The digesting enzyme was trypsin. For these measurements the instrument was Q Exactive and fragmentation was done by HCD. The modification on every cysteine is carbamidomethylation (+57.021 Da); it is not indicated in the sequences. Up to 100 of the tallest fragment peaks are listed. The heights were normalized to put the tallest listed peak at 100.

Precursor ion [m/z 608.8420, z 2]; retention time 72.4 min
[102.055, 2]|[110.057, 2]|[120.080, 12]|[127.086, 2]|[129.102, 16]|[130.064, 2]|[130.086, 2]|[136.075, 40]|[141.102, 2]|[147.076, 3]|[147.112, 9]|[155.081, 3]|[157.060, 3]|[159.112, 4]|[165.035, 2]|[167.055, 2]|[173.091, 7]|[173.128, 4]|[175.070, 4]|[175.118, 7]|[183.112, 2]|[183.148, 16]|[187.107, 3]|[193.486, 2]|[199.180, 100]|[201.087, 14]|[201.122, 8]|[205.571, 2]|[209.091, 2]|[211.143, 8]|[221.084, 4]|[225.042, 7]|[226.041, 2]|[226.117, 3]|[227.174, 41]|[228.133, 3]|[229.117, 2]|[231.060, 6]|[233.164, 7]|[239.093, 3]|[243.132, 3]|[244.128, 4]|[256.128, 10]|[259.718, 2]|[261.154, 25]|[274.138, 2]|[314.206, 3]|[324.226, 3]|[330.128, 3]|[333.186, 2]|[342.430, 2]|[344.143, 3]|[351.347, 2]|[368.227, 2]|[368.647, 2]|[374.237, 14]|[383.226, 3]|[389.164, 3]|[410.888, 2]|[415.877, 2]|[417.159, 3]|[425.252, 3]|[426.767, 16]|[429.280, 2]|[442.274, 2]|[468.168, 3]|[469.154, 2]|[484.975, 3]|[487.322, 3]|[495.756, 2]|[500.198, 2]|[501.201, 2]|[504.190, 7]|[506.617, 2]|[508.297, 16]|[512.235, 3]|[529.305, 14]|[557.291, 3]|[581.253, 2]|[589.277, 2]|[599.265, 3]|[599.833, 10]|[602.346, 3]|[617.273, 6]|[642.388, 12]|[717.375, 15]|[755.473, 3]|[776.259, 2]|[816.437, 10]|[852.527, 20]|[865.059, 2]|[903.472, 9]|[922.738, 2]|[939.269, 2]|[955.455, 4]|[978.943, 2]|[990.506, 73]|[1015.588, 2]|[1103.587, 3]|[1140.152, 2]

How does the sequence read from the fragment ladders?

Precursor m/z 608.8420, charge 2+, neutral mass 1215.669 Da.

y-ion ladder, read starting at the C-terminus, from H2O plus a proton (19.018):
y1 147.112: +128.094 = K
y2 261.154: +114.042 = N
y3 374.237: +113.083 = L/I
y4 487.322: +113.085 = L/I
y5 602.346: +115.024 = D
y6 717.375: +115.029 = D
y7 816.437: +99.062 = V
y8 903.472: +87.035 = S
y9 990.506: +87.034 = S
y10 1103.587: +113.081 = L/I
Last y -> MH+ (whole peptide): 113.09 = L/I

In the b series, reading runs from the N-terminus and begins at a proton (1.007):
b2 227.174: +226.167 = possibly L/I + L/I
b3 314.206: +87.032 = S

The spectrum is assigned to LLSSVDDIINK, calculated mass 1215.671 Da. Telling L from I takes more than these masses.

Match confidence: confident, 99%
Fragment annotation: y1 at 147.112 | y2 at 261.154 | y3 at 374.237 | y4 at 487.322 | y5 at 602.346 | y6 at 717.375 | y7 at 816.437 | y8 at 903.472 | y9 at 990.506 | y9++ at 495.756 | y10 at 1103.587 | b2 at 227.174 | b3 at 314.206 | y1-H2O at 129.102 | y1-NH3 at 130.086 | y2-NH3 at 244.128 | b4-H2O at 383.226 | a2 at 199.180 | precursor-H2O++ at 599.833 | internal SS-CO at 147.076 | internal SS-H2O at 157.060 | internal SV-CO at 159.112 | internal LS-CO at 173.128 | internal SS at 175.070 | internal LS-H2O at 183.112 | internal SV at 187.107 | internal LS at 201.122 | internal IN at 228.133 | internal DI at 229.117 | internal DD at 231.060 | internal SSV-H2O at 256.128 | internal SSV at 274.138 | internal VDD at 330.128 | internal DDI at 344.143 | internal SSVD at 389.164 | internal SVDD at 417.159